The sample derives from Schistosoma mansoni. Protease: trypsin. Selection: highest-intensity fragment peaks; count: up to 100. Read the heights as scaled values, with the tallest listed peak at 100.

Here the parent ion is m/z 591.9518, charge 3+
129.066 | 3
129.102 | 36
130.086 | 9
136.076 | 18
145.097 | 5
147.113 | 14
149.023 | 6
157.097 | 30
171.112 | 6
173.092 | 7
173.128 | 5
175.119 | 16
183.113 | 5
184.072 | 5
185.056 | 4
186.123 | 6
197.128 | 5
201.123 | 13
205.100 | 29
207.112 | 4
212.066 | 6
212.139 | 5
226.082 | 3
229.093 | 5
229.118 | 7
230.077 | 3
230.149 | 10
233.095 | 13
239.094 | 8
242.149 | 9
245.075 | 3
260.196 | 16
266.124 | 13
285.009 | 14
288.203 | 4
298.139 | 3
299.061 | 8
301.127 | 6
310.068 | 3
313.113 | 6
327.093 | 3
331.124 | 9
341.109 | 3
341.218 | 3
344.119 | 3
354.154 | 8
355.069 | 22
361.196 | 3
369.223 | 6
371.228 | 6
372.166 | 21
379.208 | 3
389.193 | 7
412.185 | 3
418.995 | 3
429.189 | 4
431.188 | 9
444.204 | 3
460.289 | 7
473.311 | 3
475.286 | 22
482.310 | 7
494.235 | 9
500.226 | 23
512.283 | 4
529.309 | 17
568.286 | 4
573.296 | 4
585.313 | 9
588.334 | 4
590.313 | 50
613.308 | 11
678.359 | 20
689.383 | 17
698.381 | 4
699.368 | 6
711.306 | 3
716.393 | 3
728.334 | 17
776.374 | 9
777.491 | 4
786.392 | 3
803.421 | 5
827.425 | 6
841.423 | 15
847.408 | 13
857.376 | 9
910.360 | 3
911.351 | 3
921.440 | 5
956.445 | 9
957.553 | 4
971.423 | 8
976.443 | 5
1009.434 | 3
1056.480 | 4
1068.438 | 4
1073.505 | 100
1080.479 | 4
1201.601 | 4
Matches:
#1 AYHQLDENNVDSQLK (confident)
Modifications: none; Elemental formula: C75H116N22O28; Monoisotopic mass: 1772.8329 Da; Precursor mass error: +0.4 ppm; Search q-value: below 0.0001; Residues the ladder does not order: A1-H3, S12-Q13
Annotated peaks:
  129.102 y1-H2O
  130.086 y1-NH3
  136.076 immonium Y
  147.113 y1
  207.112 a2
  260.196 y2
  313.113 DSQ-H2O internal
  331.124 DSQ internal
  354.154 b3-H2O
  371.228 y3-NH3
  372.166 b3
  379.208 HQL internal
  429.189 b7++
  444.204 DSQL internal
  475.286 y4
  494.235 HQLD internal
  500.226 b4
  585.313 a5
  590.313 y5
  613.308 b5
  689.383 y6
  711.306 b6-NH3
  728.334 b6
  786.392 y7-NH3
  803.421 y7
  857.376 b7
  971.423 b8
  1068.438 b9-NH3